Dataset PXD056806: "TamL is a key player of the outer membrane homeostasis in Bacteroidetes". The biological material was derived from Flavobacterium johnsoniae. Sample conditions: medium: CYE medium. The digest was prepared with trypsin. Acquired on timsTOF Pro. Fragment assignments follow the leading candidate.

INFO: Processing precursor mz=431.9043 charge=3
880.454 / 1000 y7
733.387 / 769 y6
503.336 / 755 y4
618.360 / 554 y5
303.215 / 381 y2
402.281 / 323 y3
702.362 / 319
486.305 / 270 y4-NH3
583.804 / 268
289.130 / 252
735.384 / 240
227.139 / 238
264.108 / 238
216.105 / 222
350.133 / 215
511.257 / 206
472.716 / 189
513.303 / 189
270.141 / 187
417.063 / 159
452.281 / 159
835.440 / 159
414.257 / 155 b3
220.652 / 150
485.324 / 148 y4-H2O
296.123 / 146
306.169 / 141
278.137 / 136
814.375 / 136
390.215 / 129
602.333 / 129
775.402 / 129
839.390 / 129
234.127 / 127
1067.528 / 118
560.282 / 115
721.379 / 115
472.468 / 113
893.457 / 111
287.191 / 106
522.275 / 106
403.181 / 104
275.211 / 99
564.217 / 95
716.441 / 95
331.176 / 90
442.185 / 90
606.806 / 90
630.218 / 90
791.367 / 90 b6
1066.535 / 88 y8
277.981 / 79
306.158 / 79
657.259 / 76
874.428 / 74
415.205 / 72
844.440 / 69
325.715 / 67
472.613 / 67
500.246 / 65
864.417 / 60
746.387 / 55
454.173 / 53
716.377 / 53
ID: KVWFDDTVKR (high)
Mods: none
Mass error: +2.6 ppm
Intensity explained: 39%
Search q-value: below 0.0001
Neutral mass: 1292.691 Da